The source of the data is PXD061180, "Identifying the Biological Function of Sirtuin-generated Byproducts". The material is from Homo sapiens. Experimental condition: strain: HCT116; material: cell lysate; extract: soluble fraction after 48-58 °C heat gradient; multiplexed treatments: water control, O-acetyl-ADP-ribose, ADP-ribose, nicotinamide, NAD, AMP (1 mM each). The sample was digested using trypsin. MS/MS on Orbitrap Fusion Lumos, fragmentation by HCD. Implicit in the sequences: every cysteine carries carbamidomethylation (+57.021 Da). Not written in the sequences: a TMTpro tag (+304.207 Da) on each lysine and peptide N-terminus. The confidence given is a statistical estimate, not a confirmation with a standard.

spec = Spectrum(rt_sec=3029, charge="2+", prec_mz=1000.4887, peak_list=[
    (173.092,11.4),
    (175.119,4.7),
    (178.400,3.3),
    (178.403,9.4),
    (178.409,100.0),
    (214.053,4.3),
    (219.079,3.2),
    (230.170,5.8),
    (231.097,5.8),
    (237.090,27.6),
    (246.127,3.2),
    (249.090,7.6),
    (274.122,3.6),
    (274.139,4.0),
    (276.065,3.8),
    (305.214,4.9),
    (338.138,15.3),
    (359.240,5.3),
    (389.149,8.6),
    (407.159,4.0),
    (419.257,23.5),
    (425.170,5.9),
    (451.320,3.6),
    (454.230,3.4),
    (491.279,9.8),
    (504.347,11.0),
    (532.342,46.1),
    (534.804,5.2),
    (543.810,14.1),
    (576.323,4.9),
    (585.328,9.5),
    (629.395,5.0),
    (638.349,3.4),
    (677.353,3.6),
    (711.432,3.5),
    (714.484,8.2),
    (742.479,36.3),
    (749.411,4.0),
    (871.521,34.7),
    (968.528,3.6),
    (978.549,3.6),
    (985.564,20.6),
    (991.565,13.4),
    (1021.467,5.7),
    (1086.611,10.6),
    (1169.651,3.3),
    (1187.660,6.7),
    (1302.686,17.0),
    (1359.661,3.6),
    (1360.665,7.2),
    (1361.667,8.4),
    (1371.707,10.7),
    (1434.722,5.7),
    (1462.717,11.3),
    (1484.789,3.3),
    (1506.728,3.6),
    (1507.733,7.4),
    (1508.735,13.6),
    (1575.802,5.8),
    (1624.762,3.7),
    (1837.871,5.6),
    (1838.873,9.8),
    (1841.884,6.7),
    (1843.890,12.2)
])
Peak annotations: 237.090 -> y2; 338.138 -> y3; 425.170 -> y4; 419.257 -> b1; 532.342 -> b2; 629.395 -> b3; 742.479 -> b4; 871.521 -> b5; 985.564 -> b6; 1086.611 -> b7; 1187.660 -> b8; 1302.686 -> b9; 1462.717 -> b10; 1575.802 -> b11; 173.092 -> y2-CH4SO; 219.079 -> y2-H2O; 274.139 -> y3-CH4SO; 407.159 -> y4-H2O; 1169.651 -> b8-H2O; 504.347 -> a2; 714.484 -> a4; 1434.722 -> a10; 246.127 -> CL-CO internal; 249.090 -> TM[Oxidation] internal; 274.122 -> CL internal; 276.065 -> DC internal; 389.149 -> DCL internal; 454.230 -> PIEN internal; 305.214 -> cleaved tag
Leading candidate: NLPIENTTDCLSTM[Oxidation]A
Chance of being right: 99%
Matched intensity: 52%; Cleavages seen: 13 of 14; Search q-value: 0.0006; Species: Homo sapiens; Neutral mass: 1998.963 Da; Order taken from the database: M14-A15